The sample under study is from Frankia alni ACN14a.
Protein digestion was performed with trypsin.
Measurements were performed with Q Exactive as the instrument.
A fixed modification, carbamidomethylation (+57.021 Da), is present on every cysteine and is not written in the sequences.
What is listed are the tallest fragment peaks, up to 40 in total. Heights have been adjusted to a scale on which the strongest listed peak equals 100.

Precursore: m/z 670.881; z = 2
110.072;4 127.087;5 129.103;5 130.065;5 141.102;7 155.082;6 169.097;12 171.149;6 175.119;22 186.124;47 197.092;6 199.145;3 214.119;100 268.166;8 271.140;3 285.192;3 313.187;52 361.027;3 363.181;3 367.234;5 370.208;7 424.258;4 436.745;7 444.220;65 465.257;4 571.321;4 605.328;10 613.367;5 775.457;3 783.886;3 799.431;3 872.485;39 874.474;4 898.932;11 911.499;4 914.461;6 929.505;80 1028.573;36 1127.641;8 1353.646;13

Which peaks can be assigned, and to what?
214.119: b2
929.505: y9
313.187: b3
186.124: a2
872.485: y8
1028.573: y10
175.119: y1
605.328: y5
268.166: internal PGL
1127.641: y11
370.208: internal NVVG
436.745: y8^2+
171.149: internal VV-CO
155.082: internal GP
197.092: b2-NH3
127.087: internal GP-CO
911.499: y9-H2O
465.257: y9^2+
199.145: internal VV
285.192: a3

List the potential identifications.
VNVVGPGLTVTER
Assignment confidence: 99%

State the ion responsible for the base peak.
Peak m/z 214.119 -> b2: the first 2 residues (VN), charge 1+.

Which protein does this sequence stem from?
Oxidoreductase short-chain dehydrogenase/reductase (FRAAL5293, Q0RF25), residues 214 to 226.

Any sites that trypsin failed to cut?
None were missed.